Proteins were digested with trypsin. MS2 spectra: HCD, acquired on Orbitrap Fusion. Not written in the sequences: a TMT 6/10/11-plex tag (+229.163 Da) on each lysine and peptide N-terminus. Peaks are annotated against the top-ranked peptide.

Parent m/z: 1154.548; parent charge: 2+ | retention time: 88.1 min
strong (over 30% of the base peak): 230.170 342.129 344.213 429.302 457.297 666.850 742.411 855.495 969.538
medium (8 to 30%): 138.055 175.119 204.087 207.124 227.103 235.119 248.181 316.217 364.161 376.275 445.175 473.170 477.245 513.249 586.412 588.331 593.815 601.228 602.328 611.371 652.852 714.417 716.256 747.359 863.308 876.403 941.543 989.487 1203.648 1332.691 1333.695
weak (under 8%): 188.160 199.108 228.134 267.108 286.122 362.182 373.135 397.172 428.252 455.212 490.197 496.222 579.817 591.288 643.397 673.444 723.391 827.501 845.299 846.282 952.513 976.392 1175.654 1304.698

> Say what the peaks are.
PE-CO internal 199.108, PH-CO internal 207.124, PE internal 227.103, LN internal 228.134, whole tag 230.170, PH internal 235.119, HE internal 267.108, PGM internal 286.122, a1 316.217, PED internal 342.129, b1 344.213, PHE internal 364.161, y3-H2O 373.135, a2 429.302, LPED internal 455.212, b2 457.297, PEDM internal 473.170, PHEL internal 477.245, PGMLN internal 513.249, b9-NH3++ 593.815, PEDMQ internal 601.228, b9++ 602.328, b4 611.371, b10++ 666.850, a5 714.417, PEDMQD internal 716.256, b11++ 723.391, b5 742.411, a6 827.501, y7-H2O 845.299, y7-NH3 846.282, b6 855.495, y7 863.308, a7 941.543, b7-NH3 952.513, b7 969.538, y8 976.392, a9 1175.654, b9 1203.648, a10 1304.698, b10 1332.691, b10 M+1 1333.695

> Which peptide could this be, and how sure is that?
NIPGMLNPHELPEDMQDE [0.99]

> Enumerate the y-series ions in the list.
y7 and y8.

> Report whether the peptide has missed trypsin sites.
No site was missed.